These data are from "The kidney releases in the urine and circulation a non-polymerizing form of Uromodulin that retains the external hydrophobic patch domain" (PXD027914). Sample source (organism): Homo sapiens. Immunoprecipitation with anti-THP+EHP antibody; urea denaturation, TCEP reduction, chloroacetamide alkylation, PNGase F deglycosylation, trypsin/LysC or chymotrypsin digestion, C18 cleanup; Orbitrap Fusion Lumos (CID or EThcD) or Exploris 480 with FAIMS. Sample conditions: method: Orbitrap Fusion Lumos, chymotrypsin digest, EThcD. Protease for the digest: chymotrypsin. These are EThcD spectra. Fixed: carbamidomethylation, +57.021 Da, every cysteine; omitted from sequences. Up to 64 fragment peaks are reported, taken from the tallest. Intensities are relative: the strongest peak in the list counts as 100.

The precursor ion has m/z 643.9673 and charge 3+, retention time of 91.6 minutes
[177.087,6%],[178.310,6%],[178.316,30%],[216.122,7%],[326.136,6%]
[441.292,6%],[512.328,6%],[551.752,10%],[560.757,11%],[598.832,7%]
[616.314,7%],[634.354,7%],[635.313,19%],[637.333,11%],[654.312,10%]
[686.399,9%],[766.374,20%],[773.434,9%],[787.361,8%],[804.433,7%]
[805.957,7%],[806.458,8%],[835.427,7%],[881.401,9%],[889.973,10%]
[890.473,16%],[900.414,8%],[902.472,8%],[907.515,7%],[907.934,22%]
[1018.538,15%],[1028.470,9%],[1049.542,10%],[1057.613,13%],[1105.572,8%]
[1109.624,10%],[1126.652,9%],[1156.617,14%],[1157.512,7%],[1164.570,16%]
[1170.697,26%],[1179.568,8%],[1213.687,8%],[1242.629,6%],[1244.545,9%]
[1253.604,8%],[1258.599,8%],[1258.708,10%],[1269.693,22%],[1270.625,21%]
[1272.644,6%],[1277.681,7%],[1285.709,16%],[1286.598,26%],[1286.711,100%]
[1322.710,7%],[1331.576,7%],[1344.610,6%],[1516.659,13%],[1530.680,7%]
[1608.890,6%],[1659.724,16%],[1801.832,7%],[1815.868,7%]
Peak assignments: 551.752 [z10++], 1344.610 [c13], 1530.680 [c15], 1659.724 [c16], 1801.832 [y17-NH3]
Peptide: [Gln->pyro-Glu]-QGTPVAQM[Oxidation]TEDAVDAERL (tentative)